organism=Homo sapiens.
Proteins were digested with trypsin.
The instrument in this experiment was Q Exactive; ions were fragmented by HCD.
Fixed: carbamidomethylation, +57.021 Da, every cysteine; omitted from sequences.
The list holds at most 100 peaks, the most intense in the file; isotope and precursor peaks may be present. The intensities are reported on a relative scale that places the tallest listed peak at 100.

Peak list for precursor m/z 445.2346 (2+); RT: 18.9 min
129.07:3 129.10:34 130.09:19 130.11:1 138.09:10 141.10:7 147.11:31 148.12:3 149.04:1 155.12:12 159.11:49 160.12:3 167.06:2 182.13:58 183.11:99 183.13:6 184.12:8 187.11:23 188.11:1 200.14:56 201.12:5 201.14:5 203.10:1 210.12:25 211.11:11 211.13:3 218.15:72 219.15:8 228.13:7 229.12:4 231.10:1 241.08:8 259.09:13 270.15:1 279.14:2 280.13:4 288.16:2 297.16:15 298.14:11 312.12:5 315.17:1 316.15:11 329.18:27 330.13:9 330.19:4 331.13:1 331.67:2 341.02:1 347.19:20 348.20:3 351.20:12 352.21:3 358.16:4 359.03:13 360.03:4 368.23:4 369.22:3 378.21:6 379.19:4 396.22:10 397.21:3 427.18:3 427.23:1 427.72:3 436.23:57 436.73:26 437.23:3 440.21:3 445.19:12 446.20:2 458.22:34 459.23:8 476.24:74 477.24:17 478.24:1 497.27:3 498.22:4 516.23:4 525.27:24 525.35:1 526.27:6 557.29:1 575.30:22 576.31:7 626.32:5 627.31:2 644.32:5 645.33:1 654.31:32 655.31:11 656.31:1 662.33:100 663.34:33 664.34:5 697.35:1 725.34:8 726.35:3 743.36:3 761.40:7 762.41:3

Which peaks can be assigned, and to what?
y1 (147.11), y2 (218.15), y3 (347.19), y4 (476.24), y5 (575.30), y5²⁺ (288.16), y6 (662.33), y6²⁺ (331.67), y7 (761.40), b2 (228.13), b3 (315.17), b7 (743.36), y1-H2O (129.10), y1-NH3 (130.09), y2-NH3 (201.12), y3-H2O (329.18), y4-H2O (458.22), y5-H2O (557.29), y6-H2O (644.32), b2-H2O (210.12), b2-NH3 (211.11), b3-H2O (297.16), b3-NH3 (298.14), b4-H2O (396.22), b4-NH3 (397.21), b5-H2O (525.27), b6-H2O (654.31), b7-H2O (725.34), a2 (200.14), precursor-H2O²⁺ (436.23), internal VS-CO (159.11), internal VS (187.11), internal VE (229.12), internal EE-CO (231.10), internal EE-H2O (241.08), internal EE (259.09), internal EEA-H2O (312.12), internal SVE (316.15), internal EEA (330.13), internal VEE (358.16), internal SVEE (445.19), y1-H2O 13C (130.11), y1 13C (148.12), internal VS-CO 13C (160.12), internal VS 13C (188.11), a2 13C (201.14), b2-H2O 13C (211.13), y2 13C (219.15), y3-H2O 13C (330.19), internal EEA 13C (331.13), y3 13C (348.20), precursor-H2O²⁺ 13C (436.73), precursor-H2O²⁺ 13C2 (437.23), internal SVEE 13C (446.20), y4-H2O 13C (459.23), y4 13C (477.24), y4 13C2 (478.24), b5-H2O 13C (526.27), y5 13C (576.31), y6-H2O 13C (645.33), b6-H2O 13C (655.31), b6-H2O 13C2 (656.31), y6 13C (663.34), y6 13C2 (664.34), b7-H2O 13C (726.35), y7 13C (762.41)

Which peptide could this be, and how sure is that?
QVSVEEAK, 99%

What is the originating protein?
Ras-related protein Ral-A (RALA, P11233), residues 136 to 143.

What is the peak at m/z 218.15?
Ion y2 is the peak at m/z 218.15: the last 2 residues (AK), charge 1+.

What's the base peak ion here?
The peak at m/z 662.33 comes from y6, that is, the last 6 residues (SVEEAK), charge 1+.